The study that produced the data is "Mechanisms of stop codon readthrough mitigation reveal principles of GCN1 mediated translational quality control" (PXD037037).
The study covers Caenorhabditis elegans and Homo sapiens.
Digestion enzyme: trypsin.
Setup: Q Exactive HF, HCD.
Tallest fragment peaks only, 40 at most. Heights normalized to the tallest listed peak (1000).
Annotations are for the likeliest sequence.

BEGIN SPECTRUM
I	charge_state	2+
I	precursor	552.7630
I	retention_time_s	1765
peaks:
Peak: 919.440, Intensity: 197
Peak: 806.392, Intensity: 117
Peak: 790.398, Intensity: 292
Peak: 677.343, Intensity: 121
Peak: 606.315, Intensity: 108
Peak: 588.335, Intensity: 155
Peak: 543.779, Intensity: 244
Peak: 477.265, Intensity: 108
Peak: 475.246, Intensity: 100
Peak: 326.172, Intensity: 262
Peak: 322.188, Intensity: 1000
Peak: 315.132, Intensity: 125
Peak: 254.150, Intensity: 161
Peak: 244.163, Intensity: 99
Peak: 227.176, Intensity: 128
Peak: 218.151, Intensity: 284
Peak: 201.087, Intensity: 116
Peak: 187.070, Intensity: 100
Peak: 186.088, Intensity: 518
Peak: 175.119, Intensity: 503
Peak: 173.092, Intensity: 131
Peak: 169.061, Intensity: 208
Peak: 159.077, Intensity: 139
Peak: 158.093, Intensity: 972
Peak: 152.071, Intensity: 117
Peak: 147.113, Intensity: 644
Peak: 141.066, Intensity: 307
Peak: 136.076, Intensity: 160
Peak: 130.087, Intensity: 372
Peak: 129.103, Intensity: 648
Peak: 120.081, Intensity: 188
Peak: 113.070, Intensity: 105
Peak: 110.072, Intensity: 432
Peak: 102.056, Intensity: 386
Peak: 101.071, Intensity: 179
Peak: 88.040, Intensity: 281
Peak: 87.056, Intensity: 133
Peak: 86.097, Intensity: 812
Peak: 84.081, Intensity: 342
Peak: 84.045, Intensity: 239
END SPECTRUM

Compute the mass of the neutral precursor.
Mass (neutral) 1103.511 Da, computed as (m/z − 1.00728) × 2.

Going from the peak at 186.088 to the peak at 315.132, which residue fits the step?
The distance between the peaks is 129.044, which fits the residue mass of glutamate (E), 129.043.

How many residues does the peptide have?
The peptide has 10 residues.

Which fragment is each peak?
147.113 = y1 +K, 218.151 = y2 +A, 475.246 = y4 +QE, 588.335 = y5 +L, 790.398 = y7 +SD, 919.440 = y8 +E, 186.088 = b2 +NA, 315.132 = b3 +E, 129.103 = y1-H2O, 130.087 = y1-NH3, 169.061 = b2-NH3, 87.056 = a1, 158.093 = a2, 173.092 = internal AE-CO, 201.087 = internal AE, 84.045 = Imm-E-H2O, 84.081 = Imm-K-NH3, 86.097 = Imm-L/I, 88.040 = Imm-D, 101.071 = Imm-Q, 102.056 = Imm-E

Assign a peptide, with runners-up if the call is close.
NAESDLQEAK
Reliability: secure

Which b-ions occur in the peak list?
b2 and b3.

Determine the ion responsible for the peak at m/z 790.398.
m/z 790.398 corresponds to y7, i.e. the last 7 residues (SDLQEAK), charge 1+.